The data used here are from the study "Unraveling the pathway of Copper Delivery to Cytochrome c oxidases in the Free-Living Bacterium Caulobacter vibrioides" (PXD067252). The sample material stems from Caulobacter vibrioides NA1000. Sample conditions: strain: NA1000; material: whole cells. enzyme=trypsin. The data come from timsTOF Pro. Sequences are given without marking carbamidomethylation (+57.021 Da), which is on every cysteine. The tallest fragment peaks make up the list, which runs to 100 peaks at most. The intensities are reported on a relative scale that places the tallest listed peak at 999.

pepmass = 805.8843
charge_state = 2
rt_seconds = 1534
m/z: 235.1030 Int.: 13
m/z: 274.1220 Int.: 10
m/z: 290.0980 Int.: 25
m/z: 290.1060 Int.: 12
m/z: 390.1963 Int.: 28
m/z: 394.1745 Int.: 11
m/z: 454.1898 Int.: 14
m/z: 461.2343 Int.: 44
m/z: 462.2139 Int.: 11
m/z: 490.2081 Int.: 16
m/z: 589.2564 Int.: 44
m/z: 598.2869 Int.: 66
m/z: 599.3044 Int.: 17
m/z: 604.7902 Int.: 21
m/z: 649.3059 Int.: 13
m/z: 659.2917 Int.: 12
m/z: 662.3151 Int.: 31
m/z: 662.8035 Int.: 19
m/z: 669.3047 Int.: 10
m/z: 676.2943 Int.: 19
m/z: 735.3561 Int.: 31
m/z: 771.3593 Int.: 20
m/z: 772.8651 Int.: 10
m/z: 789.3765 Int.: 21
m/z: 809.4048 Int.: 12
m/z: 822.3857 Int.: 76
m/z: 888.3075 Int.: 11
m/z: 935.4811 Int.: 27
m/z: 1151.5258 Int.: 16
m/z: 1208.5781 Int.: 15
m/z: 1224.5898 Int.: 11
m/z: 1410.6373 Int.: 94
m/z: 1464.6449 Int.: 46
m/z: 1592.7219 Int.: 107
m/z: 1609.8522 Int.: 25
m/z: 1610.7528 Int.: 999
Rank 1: SISDSWLSHHAGGEK
Reliability: confident, 99%
Modifications: none
Theoretical neutral mass: 1609.7485 Da
Mass error: +3.5 ppm
Intensity explained: 81%
Cleavages seen: 11 of 14
Protein match: Oxacillin resistance-associated protein fmtC (CCNA_02127, A0A0H3C9V2)
Position in protein: 369-383
Observed mass: 1609.754 Da
Stretches of unproven order: S1-I2, G12-E14
Matched peaks: 390.1963 = y_4, 461.2343 = y_5, 598.2869 = y_6, 735.3561 = y_7, 822.3857 = y_8, 935.4811 = y_9, 1208.5781 = y_11, 604.7902 = y_11 2+, 662.3151 = y_12 2+, 1410.6373 = y_13, 490.2081 = b_5, 676.2943 = b_6, 789.3765 = b_7, 1464.6449 = b_14, 771.3593 = b_7-H2O, 659.2917 = b_13-H2O 2+, 1610.7528 = precursor, 290.0980 = int(SDS)